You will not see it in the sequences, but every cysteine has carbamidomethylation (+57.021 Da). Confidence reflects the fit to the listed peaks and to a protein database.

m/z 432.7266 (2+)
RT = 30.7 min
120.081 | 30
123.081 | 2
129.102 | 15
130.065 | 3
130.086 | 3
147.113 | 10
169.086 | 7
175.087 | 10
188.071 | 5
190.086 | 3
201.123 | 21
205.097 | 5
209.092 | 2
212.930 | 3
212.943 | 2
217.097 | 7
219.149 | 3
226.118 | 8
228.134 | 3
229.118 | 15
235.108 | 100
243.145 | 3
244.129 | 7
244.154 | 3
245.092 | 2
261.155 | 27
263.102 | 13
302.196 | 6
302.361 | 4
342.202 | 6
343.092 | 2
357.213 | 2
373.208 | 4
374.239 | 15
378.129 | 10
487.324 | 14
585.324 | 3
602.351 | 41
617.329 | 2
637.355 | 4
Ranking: {"DFDLLNK": 0.99}
Modifications: none
Molecular formula: C39H61N9O13
Calculated monoisotopic mass: 863.4389 Da
Share of listed intensity explained: 80%
Bond coverage: 5 of 6
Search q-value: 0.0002
Neutral mass: 863.439 Da
Specificity: one end was not made by the enzyme
Ions assigned: 147.113 y1; 261.155 y2; 374.239 y3; 487.324 y4; 602.351 y5; 263.102 b2; 378.129 b3; 129.102 y1-18; 130.086 y1-17; 243.145 y2-18; 244.129 y2-17; 357.213 y3-17; 585.324 y5-17; 245.092 b2-18; 235.108 a2; 201.123 int(DL-28); 228.134 int(LN); 229.118 int(DL); 342.202 int(DLL); 120.081 imm F

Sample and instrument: Sample origin: Legionella pneumophila. Digestion: trypsin. Note that the data were acquired on Q Exactive with HCD fragmentation.